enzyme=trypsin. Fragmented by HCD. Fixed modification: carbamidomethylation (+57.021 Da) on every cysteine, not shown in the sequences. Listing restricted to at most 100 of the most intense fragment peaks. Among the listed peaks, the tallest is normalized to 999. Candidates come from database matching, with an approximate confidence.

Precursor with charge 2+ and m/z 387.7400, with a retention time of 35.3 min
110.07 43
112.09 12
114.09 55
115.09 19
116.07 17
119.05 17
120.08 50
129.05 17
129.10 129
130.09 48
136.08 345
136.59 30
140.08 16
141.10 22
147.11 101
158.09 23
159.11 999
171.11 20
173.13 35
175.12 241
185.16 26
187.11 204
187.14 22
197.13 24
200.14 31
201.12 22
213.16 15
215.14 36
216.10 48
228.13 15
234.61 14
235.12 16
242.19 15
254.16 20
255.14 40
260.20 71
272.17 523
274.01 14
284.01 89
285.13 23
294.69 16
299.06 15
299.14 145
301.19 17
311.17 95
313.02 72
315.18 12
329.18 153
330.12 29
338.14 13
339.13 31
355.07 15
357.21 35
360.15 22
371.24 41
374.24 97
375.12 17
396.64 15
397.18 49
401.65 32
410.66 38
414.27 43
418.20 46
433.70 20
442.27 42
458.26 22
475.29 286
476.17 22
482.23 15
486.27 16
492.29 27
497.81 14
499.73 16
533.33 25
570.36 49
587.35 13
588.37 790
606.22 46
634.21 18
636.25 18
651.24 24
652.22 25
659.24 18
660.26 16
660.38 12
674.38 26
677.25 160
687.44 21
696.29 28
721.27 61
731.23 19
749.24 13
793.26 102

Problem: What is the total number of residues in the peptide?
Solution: The peptide has 7 residues.

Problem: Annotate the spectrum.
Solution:
147.11: y1
260.20: y2
374.24: y3
475.29: y4
588.37: y5
294.69: y5 2+
687.44: y6
187.11: b2
129.10: y1-H2O
130.09: y1-NH3
242.19: y2-H2O
357.21: y3-NH3
458.26: y4-NH3
570.36: y5-H2O
159.11: a2
185.16: internal VI-CO
187.14: internal IT-CO
197.13: internal IT-H2O
200.14: internal NL-CO
213.16: internal VI
215.14: internal IT
216.10: internal TN
228.13: internal NL
311.17: internal ITN-H2O
329.18: internal ITN
442.27: internal ITNL

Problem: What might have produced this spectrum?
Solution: SVITNLK
Estimated confidence: 99%

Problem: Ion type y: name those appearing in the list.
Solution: y1, y2, y3, y4, y5 and y6.

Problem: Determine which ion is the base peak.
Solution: Identity of m/z 159.11: a2 - the first 2 residues (SV), charge 1+, minus CO.

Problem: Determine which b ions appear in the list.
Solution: b2.